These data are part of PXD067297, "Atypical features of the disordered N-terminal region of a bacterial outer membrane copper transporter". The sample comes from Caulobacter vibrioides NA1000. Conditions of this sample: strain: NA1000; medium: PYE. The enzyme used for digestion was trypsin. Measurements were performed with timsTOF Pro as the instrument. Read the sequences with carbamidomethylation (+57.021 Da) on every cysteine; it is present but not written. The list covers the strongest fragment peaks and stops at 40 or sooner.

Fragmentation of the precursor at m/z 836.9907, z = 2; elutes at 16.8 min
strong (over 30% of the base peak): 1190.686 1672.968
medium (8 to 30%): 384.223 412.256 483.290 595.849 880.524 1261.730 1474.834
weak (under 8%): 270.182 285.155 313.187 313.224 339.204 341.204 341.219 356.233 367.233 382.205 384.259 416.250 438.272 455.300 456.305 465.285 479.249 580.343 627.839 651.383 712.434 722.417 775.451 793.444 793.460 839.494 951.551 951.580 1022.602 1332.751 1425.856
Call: VVAAAAPAAAPAPAKPATK
Match confidence: 0.99
Molecular formula: C76H129N21O21; Calculated mass: 1671.9672 Da; Error: -0.2 ppm; Bonds covered: 11 of 18; From protein: Stalk-specific protein X (stpX, A0A0H3C927); Measured neutral mass: 1671.967 Da; Peptide ends: one end was not made by the enzyme; Residues whose order the peaks leave open: P11-A12, P13-K15, P16-K19
Peak identities:
416.250  y4+
712.434  y7+
880.524  y9+
951.551  y10+
1022.602  y11+
1190.686  y13+
595.849  y13++
1261.730  y14+
1332.751  y15+
1474.834  y17+
270.182  b3+
341.219  b4+
412.256  b5+
483.290  b6+
580.343  b7+
651.383  b8+
722.417  b9+
793.460  b10+
465.285  b6-H2O+
775.451  b10-H2O+
313.224  a4+
384.259  a5+
455.300  a6+
1672.968  prec+
285.155  internal-AAAA
313.187  internal-VAAA